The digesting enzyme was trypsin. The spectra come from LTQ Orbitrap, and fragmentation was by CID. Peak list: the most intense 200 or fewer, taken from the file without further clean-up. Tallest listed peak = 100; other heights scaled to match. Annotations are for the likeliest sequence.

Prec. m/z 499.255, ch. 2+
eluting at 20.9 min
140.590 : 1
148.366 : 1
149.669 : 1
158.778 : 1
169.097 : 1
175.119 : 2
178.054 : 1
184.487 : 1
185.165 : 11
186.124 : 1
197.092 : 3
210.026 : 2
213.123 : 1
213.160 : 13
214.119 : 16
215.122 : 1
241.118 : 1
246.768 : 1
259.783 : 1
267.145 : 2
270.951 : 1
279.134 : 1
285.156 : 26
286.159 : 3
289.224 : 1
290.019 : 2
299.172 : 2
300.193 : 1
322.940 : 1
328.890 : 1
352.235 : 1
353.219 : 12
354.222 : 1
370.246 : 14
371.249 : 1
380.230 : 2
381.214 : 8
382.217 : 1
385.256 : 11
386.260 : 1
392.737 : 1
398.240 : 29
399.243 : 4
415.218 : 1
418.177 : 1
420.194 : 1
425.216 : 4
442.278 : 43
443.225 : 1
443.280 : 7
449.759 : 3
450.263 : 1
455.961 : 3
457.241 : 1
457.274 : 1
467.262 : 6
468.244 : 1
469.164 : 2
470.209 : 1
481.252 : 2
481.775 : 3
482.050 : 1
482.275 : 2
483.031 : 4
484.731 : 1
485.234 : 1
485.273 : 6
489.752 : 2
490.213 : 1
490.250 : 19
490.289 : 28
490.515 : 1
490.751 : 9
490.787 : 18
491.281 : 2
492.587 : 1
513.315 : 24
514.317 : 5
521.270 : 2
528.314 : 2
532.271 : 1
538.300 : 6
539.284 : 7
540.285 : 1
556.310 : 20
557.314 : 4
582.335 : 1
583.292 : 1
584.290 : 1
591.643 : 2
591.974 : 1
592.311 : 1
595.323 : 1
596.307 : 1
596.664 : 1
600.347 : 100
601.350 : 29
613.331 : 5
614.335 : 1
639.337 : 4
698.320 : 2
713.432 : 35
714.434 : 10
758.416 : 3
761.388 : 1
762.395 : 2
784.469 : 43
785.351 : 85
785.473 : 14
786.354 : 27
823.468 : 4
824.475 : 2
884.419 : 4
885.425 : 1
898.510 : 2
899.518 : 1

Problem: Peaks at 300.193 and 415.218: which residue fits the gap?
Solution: The gap is 115.025, which matches aspartate (D), residue mass 115.027.

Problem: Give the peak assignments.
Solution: y3 +C[+57.0215]YK 470.209 | y4 +L 583.292 | y5 +D 698.320 | y6 +S 785.351 | y7 +V 884.419 | b2 +IV 213.160 | b3 +S 300.193 | b4 +D 415.218 | a2 185.165 | precursor-H2O²⁺ 490.250 | precursor-H2O²⁺+i 490.751 | y4+i 584.290 | y6+i 786.354 | y7+i 885.425

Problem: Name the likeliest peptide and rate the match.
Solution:
1. IVSDLC[+57.0215]YK 98%

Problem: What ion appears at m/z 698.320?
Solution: m/z 698.320 is due to y5, that is, the last 5 residues (DLCYK), charge 1+.

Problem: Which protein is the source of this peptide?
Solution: HTH-type transcriptional regulator SarS (sarS, Q7A2Y8), residues 56 to 63.

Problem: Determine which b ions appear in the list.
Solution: b2, b3 and b4.